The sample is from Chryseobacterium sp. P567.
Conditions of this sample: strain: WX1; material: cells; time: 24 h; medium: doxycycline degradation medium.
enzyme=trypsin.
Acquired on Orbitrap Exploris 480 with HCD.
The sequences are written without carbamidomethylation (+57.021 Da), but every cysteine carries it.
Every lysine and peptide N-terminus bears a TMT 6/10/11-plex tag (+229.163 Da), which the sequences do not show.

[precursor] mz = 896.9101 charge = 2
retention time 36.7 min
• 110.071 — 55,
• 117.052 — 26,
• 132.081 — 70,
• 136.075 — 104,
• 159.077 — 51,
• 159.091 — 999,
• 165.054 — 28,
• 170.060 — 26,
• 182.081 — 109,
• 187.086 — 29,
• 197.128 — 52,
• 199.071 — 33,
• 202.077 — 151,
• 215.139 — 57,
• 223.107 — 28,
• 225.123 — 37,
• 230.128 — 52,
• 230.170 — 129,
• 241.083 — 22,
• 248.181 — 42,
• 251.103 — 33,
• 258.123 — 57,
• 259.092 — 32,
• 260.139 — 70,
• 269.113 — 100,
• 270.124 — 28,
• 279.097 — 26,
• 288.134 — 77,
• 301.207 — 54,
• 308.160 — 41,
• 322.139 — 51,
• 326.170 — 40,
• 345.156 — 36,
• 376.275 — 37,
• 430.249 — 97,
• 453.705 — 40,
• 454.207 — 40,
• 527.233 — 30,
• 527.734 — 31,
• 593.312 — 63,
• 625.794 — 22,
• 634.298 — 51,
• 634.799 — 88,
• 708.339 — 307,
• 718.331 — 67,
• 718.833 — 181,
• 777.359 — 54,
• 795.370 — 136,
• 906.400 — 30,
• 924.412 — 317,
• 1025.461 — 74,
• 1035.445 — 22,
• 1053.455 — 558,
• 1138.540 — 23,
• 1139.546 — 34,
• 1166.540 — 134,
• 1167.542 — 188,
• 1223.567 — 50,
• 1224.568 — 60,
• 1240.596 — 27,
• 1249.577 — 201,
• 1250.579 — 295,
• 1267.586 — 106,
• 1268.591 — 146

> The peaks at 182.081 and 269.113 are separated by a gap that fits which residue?
Gap 87.032: serine (S), residue mass 87.032.

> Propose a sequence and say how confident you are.
1) AEYDSEELTWASY [99%]

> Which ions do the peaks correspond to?
imm. W at 159.091; b7 at 1053.455; b6 at 924.412; b4 at 708.339; b9-H2O isotope at 1250.579; b9-H2O at 1249.577; b8 isotope at 1167.542; b9 isotope at 1268.591; b5 at 795.370; b8 at 1166.540; cleaved tag at 230.170; y1 at 182.081; b9 at 1267.586; imm. Y at 136.075; y2 at 269.113; b2 at 430.249; internal TW at 288.134; a7 at 1025.461; internal TW-CO at 260.139; b3 at 593.312; internal WA at 258.123; internal LT at 215.139; b5-H2O at 777.359; b1 at 301.207; internal WA-CO at 230.128; internal LT-H2O at 197.128; y3-H2O at 322.139; internal AS at 159.077; internal WAS at 345.156; y2-H2O at 251.103; internal EE at 259.092; b6-H2O at 906.400; internal TW-H2O at 270.124; internal YD at 279.097; a8 at 1138.540; b7-H2O at 1035.445; internal EE-H2O at 241.083

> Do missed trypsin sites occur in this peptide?
None were missed.

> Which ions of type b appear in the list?
b1, b2, b3, b4, b5, b6, b7, b8 and b9.

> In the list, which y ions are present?
y1 and y2.

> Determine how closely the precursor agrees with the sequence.
Theoretical m/z = 896.9094, thus error = +0.8 ppm.